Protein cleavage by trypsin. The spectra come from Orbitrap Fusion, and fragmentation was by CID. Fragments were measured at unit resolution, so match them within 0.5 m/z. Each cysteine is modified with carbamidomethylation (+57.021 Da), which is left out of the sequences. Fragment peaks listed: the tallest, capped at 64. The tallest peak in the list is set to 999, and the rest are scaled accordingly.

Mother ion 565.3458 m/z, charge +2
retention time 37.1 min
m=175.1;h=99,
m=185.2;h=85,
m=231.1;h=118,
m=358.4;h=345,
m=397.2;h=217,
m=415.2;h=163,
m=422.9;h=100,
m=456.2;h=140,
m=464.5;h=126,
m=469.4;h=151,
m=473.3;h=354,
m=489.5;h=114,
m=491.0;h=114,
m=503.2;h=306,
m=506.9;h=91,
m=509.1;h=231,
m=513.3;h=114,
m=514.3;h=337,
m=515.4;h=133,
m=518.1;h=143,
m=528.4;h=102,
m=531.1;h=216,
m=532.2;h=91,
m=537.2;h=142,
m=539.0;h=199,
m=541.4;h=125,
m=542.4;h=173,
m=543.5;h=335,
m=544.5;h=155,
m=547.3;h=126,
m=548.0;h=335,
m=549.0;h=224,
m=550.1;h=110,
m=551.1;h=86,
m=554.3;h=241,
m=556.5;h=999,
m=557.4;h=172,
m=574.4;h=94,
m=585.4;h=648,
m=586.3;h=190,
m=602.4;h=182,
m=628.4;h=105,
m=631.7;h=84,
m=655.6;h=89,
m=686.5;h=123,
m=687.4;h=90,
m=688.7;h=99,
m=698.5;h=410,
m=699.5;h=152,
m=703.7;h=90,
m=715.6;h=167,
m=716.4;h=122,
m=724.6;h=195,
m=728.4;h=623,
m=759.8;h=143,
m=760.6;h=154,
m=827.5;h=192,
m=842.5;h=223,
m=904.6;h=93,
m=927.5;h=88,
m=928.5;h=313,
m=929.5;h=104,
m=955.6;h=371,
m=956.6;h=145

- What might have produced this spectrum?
  LATEIASRLR
Match probability: 99%

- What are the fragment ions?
  parent-H2O²⁺	556.5
b9	955.6
y8²⁺	473.3
y6²⁺	358.4
y9²⁺	509.1
b8	842.5
b4-H2O	397.2
y7-NH3	827.5
y5	602.4
y6	715.6
b4	415.2
b9 13C	956.6
b7	686.5
b5	528.4
y7²⁺	422.9
y1	175.1
b2	185.2

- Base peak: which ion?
  The signal at m/z 556.5 is annotated parent-H2O²⁺: the whole peptide after loss of water.

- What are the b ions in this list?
  b2, b4, b5, b7, b8 and b9.

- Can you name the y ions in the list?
  y1, y5, y6, y7, y8 and y9.

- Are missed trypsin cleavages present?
  1 found, after R8.